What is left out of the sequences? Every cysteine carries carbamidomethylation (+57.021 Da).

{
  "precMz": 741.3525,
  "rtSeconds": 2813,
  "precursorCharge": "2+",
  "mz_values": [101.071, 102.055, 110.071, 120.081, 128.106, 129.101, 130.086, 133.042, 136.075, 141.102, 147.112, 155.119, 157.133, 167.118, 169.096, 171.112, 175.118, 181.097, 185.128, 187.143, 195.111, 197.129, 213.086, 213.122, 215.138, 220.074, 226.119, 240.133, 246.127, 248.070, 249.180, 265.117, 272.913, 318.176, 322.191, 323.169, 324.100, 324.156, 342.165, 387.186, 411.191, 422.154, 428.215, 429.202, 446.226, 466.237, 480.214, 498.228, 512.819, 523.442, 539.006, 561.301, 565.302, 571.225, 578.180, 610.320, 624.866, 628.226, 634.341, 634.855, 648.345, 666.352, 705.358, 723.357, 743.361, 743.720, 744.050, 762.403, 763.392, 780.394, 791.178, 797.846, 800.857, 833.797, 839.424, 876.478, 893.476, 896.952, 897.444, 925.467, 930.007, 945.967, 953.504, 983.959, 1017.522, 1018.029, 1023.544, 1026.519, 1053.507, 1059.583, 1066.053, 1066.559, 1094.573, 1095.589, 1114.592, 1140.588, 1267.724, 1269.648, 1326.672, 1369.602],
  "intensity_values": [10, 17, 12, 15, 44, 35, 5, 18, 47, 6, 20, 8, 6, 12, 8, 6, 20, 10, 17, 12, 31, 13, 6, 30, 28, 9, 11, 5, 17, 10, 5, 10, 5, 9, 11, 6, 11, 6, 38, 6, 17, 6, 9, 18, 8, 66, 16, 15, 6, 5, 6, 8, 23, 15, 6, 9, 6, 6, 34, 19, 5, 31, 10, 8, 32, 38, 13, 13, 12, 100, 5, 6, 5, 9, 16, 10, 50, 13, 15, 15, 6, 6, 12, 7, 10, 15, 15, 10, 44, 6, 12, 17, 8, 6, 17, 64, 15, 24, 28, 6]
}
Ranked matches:
1. [Acetyl]-LGESCINTVGSFR: 99%
Modifications: acetylation on the N-terminus
Calculated mass: 1480.6980 Da
Precursor error: -5.1 ppm
Intensity explained: 35%
Protein's organism: Homo sapiens
Neutral mass: 1480.690 Da
Residues whose order the peaks leave open: L1-G2, G10-F12
Ions assigned: {"175.118": "y1", "466.237": "y4", "565.302": "y5", "666.352": "y6", "780.394": "y7", "893.476": "y8", "1053.507": "y9", "213.122": "b2", "342.165": "b3", "648.345": "y6-H2O", "195.111": "b2-H2O", "324.156": "b3-H2O", "411.191": "b4-H2O", "128.106": "a1", "185.128": "a2", "102.055": "immonium E", "120.081": "immonium F", "133.042": "immonium C(cam)"}

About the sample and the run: The sample was obtained from Homo sapiens. enzyme=trypsin. Fragmentation method: HCD.